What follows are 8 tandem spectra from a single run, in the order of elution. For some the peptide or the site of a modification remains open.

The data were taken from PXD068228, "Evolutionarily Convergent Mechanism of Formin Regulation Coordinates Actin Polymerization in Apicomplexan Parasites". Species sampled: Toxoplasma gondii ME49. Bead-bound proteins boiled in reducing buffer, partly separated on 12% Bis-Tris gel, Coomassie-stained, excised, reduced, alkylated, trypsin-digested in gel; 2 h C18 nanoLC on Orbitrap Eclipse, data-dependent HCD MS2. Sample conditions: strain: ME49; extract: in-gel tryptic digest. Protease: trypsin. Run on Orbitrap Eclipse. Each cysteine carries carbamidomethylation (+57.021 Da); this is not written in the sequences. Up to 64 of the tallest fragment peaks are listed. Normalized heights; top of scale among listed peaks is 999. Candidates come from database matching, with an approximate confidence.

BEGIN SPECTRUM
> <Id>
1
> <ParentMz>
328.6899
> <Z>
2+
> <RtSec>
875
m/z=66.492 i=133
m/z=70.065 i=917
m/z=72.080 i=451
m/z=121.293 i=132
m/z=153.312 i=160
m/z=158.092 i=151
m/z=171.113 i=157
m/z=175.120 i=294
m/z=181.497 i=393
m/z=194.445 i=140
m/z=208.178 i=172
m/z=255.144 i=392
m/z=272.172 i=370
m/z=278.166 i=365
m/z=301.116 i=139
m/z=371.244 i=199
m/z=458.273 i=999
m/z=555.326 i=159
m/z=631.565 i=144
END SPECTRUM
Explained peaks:
b2: 171.113
imm(P): 70.065
Leading candidate: GLPANGK
Confidence: 60%

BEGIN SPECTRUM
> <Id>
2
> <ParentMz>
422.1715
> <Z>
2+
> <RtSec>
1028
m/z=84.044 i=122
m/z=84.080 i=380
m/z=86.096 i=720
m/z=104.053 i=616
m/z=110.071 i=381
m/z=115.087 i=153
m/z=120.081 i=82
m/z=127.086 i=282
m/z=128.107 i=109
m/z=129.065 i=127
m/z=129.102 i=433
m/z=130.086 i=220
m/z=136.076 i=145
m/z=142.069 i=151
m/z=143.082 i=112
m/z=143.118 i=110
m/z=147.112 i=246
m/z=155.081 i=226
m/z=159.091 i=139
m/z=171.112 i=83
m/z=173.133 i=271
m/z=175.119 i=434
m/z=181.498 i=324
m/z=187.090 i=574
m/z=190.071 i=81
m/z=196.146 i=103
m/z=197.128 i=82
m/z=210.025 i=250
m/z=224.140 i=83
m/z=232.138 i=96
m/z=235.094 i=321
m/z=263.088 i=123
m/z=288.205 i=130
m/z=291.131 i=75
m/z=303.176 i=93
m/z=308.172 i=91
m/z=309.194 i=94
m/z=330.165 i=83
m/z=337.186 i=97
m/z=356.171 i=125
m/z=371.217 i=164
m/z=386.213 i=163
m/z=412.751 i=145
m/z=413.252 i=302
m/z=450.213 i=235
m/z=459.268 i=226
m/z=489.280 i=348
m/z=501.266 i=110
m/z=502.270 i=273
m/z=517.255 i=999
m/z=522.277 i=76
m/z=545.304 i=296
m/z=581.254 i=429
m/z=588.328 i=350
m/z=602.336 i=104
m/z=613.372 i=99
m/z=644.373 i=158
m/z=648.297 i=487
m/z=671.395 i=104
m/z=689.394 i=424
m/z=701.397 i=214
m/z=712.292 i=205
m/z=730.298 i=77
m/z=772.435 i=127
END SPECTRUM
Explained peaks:
y1: 175.119
y2: 232.138
y3: 303.176
y4: 450.213
y5: 581.254
y5²⁺: 291.131
y6: 712.292
b2: 263.088
y4-CH4SO: 386.213
y5-CH4SO: 517.255
y6-CH4SO: 648.297
a2: 235.094
imm(M): 104.053
Leading candidate: MMMM(ox)AGR
Confidence: 98%
Intensity explained: 30%; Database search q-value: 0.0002; Protein's organism: Toxoplasma gondii

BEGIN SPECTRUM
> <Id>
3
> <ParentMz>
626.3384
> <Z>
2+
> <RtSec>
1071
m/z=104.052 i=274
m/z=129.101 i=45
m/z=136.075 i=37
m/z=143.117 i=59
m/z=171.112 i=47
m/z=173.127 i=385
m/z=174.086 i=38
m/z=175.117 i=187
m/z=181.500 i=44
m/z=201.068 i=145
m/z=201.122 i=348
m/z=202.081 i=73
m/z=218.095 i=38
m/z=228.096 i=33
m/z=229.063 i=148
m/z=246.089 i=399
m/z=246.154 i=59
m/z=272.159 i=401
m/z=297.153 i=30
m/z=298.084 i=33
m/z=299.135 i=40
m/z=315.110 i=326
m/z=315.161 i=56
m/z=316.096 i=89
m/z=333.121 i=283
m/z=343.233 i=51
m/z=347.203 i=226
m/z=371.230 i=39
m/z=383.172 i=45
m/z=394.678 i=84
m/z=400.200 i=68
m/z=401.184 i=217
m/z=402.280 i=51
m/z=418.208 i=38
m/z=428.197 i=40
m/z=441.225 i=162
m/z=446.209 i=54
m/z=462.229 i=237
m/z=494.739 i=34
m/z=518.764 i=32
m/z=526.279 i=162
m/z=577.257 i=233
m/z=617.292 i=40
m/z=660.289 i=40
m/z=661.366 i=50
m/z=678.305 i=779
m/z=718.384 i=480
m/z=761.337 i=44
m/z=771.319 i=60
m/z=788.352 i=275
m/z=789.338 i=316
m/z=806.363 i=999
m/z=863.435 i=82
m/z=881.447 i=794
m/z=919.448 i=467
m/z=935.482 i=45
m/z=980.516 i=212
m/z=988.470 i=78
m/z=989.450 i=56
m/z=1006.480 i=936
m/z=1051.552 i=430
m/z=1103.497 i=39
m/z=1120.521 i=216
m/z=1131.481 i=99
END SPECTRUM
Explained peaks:
y1: 175.117
y3: 402.280
y6: 661.366
y7: 718.384
y8: 881.447
y8²⁺: 441.225
y9: 980.516
y10: 1051.552
y10²⁺: 526.279
b2: 201.122
b3: 272.159
b4: 371.230
y8-H2O: 863.435
a2: 173.127
a4: 343.233
internal GGS: 202.081
imm(Y): 136.075
Leading candidate: TVAVYGGSDVKR
Confidence: 99%
Intensity explained: 33%; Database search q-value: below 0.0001; Protein's organism: Toxoplasma gondii

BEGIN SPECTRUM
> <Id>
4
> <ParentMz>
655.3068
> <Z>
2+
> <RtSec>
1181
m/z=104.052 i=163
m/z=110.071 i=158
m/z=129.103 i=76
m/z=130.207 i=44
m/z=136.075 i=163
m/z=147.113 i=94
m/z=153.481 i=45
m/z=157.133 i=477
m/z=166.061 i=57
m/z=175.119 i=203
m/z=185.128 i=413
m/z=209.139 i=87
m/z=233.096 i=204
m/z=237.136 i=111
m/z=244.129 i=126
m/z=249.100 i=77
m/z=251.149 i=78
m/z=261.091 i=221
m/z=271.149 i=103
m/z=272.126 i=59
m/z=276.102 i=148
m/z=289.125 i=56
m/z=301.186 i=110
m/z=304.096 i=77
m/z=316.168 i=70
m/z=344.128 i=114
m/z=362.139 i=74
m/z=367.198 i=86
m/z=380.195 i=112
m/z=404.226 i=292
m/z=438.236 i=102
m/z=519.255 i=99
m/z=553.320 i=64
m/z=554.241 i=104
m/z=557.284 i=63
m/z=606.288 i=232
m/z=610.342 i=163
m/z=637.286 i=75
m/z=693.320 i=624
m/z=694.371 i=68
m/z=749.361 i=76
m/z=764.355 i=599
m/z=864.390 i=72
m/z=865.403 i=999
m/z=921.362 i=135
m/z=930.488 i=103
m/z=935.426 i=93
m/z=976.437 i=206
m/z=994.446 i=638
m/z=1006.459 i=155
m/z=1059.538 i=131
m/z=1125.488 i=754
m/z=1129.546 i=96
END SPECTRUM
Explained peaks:
y1: 175.119
y3: 404.226
y4: 519.255
y5: 606.288
y6: 693.320
y7: 764.355
y8: 865.403
y9: 994.446
y10: 1125.488
b2: 185.128
b3: 316.168
y9-H2O: 976.437
y10-H2O²⁺: 554.241
a2: 157.133
internal ME-CO: 233.096
internal ME: 261.091
internal MET-H2O: 344.128
internal MET: 362.139
imm(M): 104.052
Leading candidate: AIMETASSDTQR
Confidence: 99%
Intensity explained: 67%; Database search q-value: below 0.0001; Protein's organism: Toxoplasma gondii

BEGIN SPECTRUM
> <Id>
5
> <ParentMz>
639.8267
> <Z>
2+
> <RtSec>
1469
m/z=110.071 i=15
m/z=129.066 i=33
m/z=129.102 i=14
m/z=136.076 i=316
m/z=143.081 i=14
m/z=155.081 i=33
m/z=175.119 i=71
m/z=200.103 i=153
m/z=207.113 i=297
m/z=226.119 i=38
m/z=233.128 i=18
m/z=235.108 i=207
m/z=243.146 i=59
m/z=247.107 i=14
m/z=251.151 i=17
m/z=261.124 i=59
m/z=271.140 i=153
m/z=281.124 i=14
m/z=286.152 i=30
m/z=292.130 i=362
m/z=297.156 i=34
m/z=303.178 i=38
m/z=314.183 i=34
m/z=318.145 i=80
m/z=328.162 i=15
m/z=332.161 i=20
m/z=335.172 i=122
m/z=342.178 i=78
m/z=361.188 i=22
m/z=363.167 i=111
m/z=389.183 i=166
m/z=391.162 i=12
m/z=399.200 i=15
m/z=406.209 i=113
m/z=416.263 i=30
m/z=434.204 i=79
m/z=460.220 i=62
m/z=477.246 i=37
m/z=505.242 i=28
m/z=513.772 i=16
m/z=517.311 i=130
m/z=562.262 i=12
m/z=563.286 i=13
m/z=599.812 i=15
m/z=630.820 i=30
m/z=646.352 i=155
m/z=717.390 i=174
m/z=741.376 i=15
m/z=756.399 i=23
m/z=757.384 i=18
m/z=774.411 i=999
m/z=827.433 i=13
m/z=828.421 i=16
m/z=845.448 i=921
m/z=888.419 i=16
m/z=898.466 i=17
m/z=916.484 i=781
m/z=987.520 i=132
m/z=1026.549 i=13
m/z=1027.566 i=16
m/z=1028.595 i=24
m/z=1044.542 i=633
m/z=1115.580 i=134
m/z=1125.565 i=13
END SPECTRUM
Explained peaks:
y1: 175.119
y2: 303.178
y3: 416.263
y4: 517.311
y5: 646.352
y6: 717.390
y7: 774.411
y8: 845.448
y9: 916.484
y10: 987.520
y11: 1044.542
y12: 1115.580
b2: 235.108
b3: 292.130
b4: 363.167
b5: 434.204
b6: 505.242
b7: 562.262
y2-NH3: 286.152
y7-H2O: 756.399
y7-NH3: 757.384
y8-H2O: 827.433
y8-NH3: 828.421
y9-H2O: 898.466
y11-H2O²⁺: 513.772
a2: 207.113
a4: 335.172
a5: 406.209
a6: 477.246
prec-H2O²⁺: 630.820
internal AG: 129.066
internal AA: 143.081
internal AGA: 200.103
internal AGAA: 271.140
imm(Y): 136.076
Leading candidate: YAGAAAGAETIQR
Confidence: 99%
Intensity explained: 87%; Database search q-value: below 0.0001; Protein's organism: Toxoplasma gondii

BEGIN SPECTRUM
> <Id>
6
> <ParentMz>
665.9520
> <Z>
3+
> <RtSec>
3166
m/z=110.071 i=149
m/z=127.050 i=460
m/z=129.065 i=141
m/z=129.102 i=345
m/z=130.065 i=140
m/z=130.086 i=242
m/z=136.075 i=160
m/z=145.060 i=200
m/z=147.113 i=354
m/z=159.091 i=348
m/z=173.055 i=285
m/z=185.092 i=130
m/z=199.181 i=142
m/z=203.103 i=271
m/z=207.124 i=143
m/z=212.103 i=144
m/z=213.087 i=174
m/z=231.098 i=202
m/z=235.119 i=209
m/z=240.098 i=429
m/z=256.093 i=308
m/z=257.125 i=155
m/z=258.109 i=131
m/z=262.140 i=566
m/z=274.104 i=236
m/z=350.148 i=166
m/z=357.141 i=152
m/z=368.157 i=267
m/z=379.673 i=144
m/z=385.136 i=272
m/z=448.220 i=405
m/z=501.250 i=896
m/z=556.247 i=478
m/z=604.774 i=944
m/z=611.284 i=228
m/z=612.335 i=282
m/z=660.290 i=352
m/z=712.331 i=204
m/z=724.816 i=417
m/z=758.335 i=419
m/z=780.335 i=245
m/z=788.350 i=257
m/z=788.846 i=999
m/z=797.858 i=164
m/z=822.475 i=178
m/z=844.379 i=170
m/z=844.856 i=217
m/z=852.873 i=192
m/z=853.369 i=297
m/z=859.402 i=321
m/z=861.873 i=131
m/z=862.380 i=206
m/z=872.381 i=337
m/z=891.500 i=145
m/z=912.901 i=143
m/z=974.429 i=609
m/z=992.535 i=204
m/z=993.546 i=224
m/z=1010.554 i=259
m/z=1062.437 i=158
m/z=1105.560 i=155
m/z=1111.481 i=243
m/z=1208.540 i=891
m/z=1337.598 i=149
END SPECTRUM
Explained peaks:
y1: 147.113
y2: 262.140
y3: 448.220
y4: 611.284
y5: 712.331
y6: 859.402
y7: 974.429
y8: 1111.481
y8²⁺: 556.247
y9: 1208.540
y9²⁺: 604.774
y13²⁺: 861.873
b2: 173.055
b3: 274.104
y1-H2O: 129.102
y1-NH3: 130.086
y10-H2O²⁺: 660.290
y11-NH3²⁺: 724.816
y12-H2O²⁺: 788.350
y12-NH3²⁺: 788.846
y13-H2O²⁺: 852.873
y13-NH3²⁺: 853.369
b3-H2O: 256.093
b4-H2O: 385.136
a2: 145.060
internal TE-CO: 203.103
internal PH-CO: 207.124
internal TE-H2O: 213.087
internal TE: 231.098
internal PH: 235.119
internal EQ-H2O: 240.098
internal QQ: 257.125
internal EQ: 258.109
internal YW: 350.148
imm(H): 110.071
imm(Y): 136.075
imm(W): 159.091
y13²⁺+i: 862.380
Leading candidate: GDTEQQEPHDFTYWDK
Confidence: 99%
Intensity explained: 67%; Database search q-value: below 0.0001; Protein's organism: Toxoplasma gondii

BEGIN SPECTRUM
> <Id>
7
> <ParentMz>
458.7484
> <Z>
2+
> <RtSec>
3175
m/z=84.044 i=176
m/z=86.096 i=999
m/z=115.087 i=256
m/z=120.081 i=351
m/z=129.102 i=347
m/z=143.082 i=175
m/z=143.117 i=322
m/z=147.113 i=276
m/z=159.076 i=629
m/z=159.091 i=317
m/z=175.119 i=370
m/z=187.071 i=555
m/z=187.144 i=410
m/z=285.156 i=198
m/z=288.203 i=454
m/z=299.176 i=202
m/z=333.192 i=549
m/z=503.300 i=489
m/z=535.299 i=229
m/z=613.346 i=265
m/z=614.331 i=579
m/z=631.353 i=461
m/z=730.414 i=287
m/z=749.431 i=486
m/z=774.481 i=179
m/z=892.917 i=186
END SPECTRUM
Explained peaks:
y1: 147.113
y2: 333.192
y4: 503.300
y5: 631.353
y6: 730.414
b2: 187.071
y1-H2O: 129.102
y5-NH3: 614.331
a2: 159.076
internal VQG: 285.156
imm(Q-NH3): 84.044
imm(L/I): 86.096
imm(W): 159.091
Leading candidate: DAVQGLWK
Confidence: 99%
Intensity explained: 60%; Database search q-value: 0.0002; Protein's organism: Toxoplasma gondii

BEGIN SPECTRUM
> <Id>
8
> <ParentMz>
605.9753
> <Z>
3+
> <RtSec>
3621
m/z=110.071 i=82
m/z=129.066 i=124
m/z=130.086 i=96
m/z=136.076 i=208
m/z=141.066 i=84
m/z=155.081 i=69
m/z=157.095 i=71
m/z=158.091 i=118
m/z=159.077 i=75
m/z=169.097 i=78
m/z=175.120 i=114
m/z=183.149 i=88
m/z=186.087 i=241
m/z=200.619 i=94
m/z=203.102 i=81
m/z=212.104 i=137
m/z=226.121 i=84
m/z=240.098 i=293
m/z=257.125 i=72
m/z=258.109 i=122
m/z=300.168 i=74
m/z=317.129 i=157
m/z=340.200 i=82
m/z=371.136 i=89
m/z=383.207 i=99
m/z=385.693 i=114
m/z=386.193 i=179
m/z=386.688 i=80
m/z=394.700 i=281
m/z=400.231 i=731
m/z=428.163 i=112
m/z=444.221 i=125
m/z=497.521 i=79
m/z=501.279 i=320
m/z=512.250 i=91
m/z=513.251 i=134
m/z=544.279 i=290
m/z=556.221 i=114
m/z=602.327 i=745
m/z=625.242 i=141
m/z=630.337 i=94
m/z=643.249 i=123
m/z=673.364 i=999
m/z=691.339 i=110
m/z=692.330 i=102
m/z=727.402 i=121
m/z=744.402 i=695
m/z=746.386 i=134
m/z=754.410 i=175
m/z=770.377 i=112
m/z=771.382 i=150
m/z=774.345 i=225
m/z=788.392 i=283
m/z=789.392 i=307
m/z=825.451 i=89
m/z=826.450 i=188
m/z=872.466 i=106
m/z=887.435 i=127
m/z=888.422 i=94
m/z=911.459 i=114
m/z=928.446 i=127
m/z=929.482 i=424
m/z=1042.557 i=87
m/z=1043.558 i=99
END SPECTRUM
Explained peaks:
y1: 175.120
y4: 400.231
y4²⁺: 200.619
y5: 501.279
y6: 602.327
y7: 673.364
y8: 744.402
y9: 872.466
y10: 929.482
y11: 1042.557
b2: 258.109
b7: 774.345
b8: 887.435
y1-NH3: 158.091
y4-NH3: 383.207
b2-H2O: 240.098
b3-H2O: 371.136
b4-H2O: 428.163
b5-H2O: 556.221
b6-H2O: 643.249
internal AG: 129.066
internal PA: 169.097
internal GQ: 186.087
internal TT: 203.102
internal PAG: 226.121
internal GQA: 257.125
internal QMG: 317.129
y11+i: 1043.558
Leading candidate: EQMGQSLLGQAATTPAGR
Confidence: 99%
Intensity explained: 58%; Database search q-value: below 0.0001; Protein's organism: Toxoplasma gondii